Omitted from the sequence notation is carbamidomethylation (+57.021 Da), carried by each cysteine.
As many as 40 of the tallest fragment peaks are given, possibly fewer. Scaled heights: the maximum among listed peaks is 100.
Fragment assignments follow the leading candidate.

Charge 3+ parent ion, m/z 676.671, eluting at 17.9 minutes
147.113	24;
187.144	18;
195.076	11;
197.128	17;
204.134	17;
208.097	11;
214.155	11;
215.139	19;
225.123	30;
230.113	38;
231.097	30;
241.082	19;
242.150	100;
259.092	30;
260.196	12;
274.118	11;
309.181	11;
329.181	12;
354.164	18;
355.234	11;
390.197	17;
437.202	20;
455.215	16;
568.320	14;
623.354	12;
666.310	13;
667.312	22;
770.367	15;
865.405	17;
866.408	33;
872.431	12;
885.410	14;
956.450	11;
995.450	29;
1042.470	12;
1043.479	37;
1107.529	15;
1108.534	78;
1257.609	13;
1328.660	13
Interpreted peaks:
147.113: y1
204.134: y2
231.097: a2
241.082: b2-H2O
259.092: b2
329.181: int TQV
354.164: b3-H2O
455.215: b4-H2O
568.320: y5
666.310: y6-NH3
770.367: y7
872.431: b8
885.410: y8
956.450: y9
1043.479: y10
1257.609: y12
1328.660: y13
Top hit: EEITQVATISAN[+0.9840]SDHNIGK (98%)
Calculated mass: 2026.9807 Da
Explained intensity: 36%
Backbone bonds with an ion: 11 of 18
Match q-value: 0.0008
Protein: Chaperonin GroEL (groEL, P42383)
Protein positions: 141-159
Neutral mass: 2026.991 Da
Order taken from the database: I3-V6, S13-D14, H15-I17

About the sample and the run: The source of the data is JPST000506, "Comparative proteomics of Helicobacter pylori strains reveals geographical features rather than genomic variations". Experimental condition: organism: Helicobacter pylori. Digested with trypsin.